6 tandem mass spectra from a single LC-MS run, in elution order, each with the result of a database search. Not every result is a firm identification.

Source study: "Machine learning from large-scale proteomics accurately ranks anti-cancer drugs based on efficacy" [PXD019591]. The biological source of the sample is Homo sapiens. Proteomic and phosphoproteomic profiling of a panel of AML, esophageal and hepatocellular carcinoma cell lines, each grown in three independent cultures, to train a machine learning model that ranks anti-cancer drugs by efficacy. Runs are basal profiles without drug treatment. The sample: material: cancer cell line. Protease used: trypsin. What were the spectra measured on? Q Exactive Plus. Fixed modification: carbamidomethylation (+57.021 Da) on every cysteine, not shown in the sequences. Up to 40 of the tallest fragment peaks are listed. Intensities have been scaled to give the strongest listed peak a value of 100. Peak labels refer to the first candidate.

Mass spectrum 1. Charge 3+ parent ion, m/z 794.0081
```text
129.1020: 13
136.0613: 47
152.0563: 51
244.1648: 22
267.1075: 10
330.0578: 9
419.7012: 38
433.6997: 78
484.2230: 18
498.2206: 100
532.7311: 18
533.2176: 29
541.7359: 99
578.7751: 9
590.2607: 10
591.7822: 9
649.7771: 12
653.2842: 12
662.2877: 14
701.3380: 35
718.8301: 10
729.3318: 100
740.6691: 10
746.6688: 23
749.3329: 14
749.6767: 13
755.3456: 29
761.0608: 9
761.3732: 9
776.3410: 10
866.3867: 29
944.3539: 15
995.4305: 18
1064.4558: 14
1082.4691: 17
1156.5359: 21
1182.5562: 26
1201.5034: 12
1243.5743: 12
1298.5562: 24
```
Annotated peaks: y2 at 244.1648, y8 at 944.3539, y11 at 1201.5034, y12 at 1298.5562, y12²⁺ at 649.7771, b4 at 533.2176, b4²⁺ at 267.1075, b6 at 729.3318, b7 at 866.3867, b7²⁺ at 433.6997, b8 at 995.4305, b8²⁺ at 498.2206, b9 at 1082.4691, b9²⁺ at 541.7359, b10²⁺ at 590.2607, b12²⁺ at 662.2877, b13²⁺ at 718.8301, b14²⁺ at 776.3410, y1-H2O at 129.1020, b9-H2O at 1064.4558, b9-H2O²⁺ at 532.7311, b12-H2O²⁺ at 653.2842, a6 at 701.3380
ID: DRTCPVHESPSGIDTSETS(+79.97)PK
Chance of being right: 55%
Close rivals: DRTCPVHESPSGIDTS(+79.97)ETSPK - 20%; DRTCPVHESPSGIDTSET(+79.97)SPK - 10%; DRTCPVHESPSGIDT(+79.97)SETSPK - 10%
The doubt is over which residue is modified.
Source protein: GON-4-like protein (GON4L, Q3T8J9) | Observed mass: 2379.002 Da

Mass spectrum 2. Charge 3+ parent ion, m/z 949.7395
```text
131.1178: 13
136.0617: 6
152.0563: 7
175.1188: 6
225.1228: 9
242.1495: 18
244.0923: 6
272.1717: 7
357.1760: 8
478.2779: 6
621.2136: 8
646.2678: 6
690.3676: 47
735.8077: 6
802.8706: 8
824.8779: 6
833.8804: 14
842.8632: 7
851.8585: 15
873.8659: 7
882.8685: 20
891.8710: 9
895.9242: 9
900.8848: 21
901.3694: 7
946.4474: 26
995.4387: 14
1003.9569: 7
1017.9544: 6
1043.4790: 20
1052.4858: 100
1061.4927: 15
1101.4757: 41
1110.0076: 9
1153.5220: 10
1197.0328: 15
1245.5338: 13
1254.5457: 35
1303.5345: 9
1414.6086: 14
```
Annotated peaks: y1 at 175.1188, y2 at 272.1717, y6 at 690.3676, y18²⁺ at 995.4387, y20²⁺ at 1101.4757, y24²⁺ at 1303.5345, b2 at 242.1495, b3 at 357.1760, b6 at 646.2678, y17-H3PO4²⁺ at 895.9242, y18-H3PO4²⁺ at 946.4474, y19-H3PO4²⁺ at 1003.9569, y20-H3PO4²⁺ at 1052.4858, y21-H3PO4²⁺ at 1110.0076, y22-H3PO4²⁺ at 1153.5220, y23-H3PO4²⁺ at 1197.0328, y24-H3PO4²⁺ at 1254.5457, b2-NH3 at 225.1228, int(QD) at 244.0923
ID: LQDSSDPDTGSEEEGSSRLS(+79.97)PPHSPR
Chance of being right: 60%
Close rivals: LQDSSDPDTGSEEEGSS(+79.97)RLSPPHSPR - 10%; LQDSSDPDTGS(+79.97)EEEGSSRLSPPHSPR - 10%; LQDSSDPDTGSEEEGS(+79.97)SRLSPPHSPR - 10%
The doubt is over which residue is modified.
Source protein: Rho guanine nucleotide exchange factor 2 (ARHGEF2, Q92974) | Observed mass: 2846.197 Da

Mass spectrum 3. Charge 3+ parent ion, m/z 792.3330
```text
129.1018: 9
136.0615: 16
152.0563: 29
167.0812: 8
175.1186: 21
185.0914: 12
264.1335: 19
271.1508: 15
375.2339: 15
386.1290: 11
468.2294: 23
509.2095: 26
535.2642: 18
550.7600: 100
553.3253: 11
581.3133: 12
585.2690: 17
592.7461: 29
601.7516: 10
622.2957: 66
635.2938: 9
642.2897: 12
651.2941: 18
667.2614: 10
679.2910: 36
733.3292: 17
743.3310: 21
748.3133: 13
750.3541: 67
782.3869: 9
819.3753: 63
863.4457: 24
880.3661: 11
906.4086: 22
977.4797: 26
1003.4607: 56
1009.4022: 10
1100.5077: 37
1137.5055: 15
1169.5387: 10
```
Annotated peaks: y1 at 175.1186, y3 at 375.2339, y4 at 535.2642, y5 at 622.2957, y6 at 750.3541, y7 at 863.4457, y8 at 977.4797, y9 at 1137.5055, y12²⁺ at 748.3133, b2 at 271.1508, b5 at 679.2910, b7 at 880.3661, b8 at 1009.4022, y6-NH3 at 733.3292, b4-H3PO4 at 468.2294, b5-H3PO4 at 581.3133, b7-H3PO4 at 782.3869, a5 at 651.2941
ID: RNS(+79.97)QISNENDCNLQSCSLR
Chance of being right: 99%
Mods: phosphorylation on S3 | Explained intensity: 44% | Source protein: RecQ-mediated genome instability protein 1 (RMI1, Q9H9A7) | Observed mass: 2373.977 Da | Order not fixed by the main ion series: R1-N2, S3-I5, S6-N7, N9-D10, S17-L18

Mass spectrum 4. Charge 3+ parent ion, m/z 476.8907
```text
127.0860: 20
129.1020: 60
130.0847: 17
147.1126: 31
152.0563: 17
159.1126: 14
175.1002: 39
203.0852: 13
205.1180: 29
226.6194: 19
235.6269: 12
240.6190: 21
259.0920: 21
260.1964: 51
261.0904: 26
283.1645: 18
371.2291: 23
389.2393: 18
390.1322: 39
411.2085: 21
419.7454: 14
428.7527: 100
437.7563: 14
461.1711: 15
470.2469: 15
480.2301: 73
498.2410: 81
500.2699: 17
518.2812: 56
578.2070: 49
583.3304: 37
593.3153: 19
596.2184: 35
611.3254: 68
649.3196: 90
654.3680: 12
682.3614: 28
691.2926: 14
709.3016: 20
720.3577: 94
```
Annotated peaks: y1 at 147.1126, y2 at 260.1964, y3 at 389.2393, y4 at 518.2812, y5 at 649.3196, y6 at 720.3577, b5 at 596.2184, b6 at 709.3016, y1-H2O at 129.1020, y1-NH3 at 130.0847, y3-H2O at 371.2291, y4-H2O at 500.2699, b4-H3PO4 at 411.2085, b5-H3PO4 at 498.2410, b5-H2O at 578.2070, b6-H3PO4 at 611.3254, b6-H2O at 691.2926, b7-H3PO4 at 682.3614, int(AM) at 203.0852, int(EE) at 259.0920, int(ME) at 261.0904, int(MEE) at 390.1322, int(AMEE) at 461.1711
ID: S(+79.97)RQGSLAMEELK
Chance of being right: 98%
Mods: phosphorylation on S1 | Explained intensity: 65% | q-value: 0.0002 | Source protein: Leukosialin (SPN, P16150) | Observed mass: 1427.650 Da | Order not fixed by the main ion series: S1-S5

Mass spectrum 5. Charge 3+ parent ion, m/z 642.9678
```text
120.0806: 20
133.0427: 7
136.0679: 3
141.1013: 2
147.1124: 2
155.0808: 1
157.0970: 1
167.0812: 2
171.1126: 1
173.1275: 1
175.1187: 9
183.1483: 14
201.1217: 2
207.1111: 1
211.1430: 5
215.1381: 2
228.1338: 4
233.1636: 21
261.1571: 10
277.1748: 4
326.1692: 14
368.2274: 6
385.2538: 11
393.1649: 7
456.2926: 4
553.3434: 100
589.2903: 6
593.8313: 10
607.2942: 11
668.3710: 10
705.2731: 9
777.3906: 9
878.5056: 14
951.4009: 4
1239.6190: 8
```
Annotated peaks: y1 at 175.1187, y3 at 385.2538, y4 at 456.2926, y5 at 553.3434, y5²⁺ at 277.1748, y6 at 668.3710, y8 at 878.5056, b5 at 705.2731, y3-NH3 at 368.2274, b3-H3PO4 at 393.1649, b5-H3PO4 at 607.2942, int(PL-CO) at 183.1483, int(PL) at 211.1430, int(LT) at 215.1381, int(PLD) at 326.1692, C(cam) immonium at 133.0427
ID: S(+79.97)WHLTPSCPLDPAPLR
Chance of being right: 60%
Close rivals: SWHLT(+79.97)PSCPLDPAPLR - 40%
The doubt is over which residue is modified.
Source protein: Interleukin-1 receptor-associated kinase 1 (IRAK1, P51617) | Observed mass: 1925.882 Da

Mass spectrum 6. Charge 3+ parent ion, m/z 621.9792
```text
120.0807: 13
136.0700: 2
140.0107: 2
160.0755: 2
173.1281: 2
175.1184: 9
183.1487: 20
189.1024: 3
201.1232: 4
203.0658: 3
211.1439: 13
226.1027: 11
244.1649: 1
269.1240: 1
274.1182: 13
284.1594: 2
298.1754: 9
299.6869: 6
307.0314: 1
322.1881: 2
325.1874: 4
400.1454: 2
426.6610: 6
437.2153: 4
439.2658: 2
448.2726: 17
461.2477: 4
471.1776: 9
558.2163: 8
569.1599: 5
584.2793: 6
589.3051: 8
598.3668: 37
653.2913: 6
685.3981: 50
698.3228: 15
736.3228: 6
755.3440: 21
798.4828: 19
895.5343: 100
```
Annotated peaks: y1 at 175.1184, y5 at 598.3668, y5²⁺ at 299.6869, y6 at 685.3981, y7 at 798.4828, y8 at 895.5343, y8²⁺ at 448.2726, b2 at 203.0658, b5 at 569.1599, y8-H2O²⁺ at 439.2658, b4-H3PO4 at 400.1454, b6-H3PO4 at 558.2163, int(SL-CO) at 173.1281, int(PL-CO) at 183.1487, int(SL) at 201.1232, int(PL) at 211.1439, int(TVP) at 298.1754, int(PQV) at 325.1874
ID: SDS(+79.97)QASLTVPLSPQVVR
Chance of being right: 85%
Close rivals: S(+79.97)DSQASLTVPLSPQVVR - 10%
The doubt is over which residue is modified.
Mods: phosphorylation on S3 | Explained intensity: 69% | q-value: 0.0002 | Source protein: Guanine nucleotide exchange protein SMCR8 (SMCR8, Q8TEV9) | Observed mass: 1862.916 Da | Order not fixed by the main ion series: S1-D2, S3-A5, S6-V9, P13-V16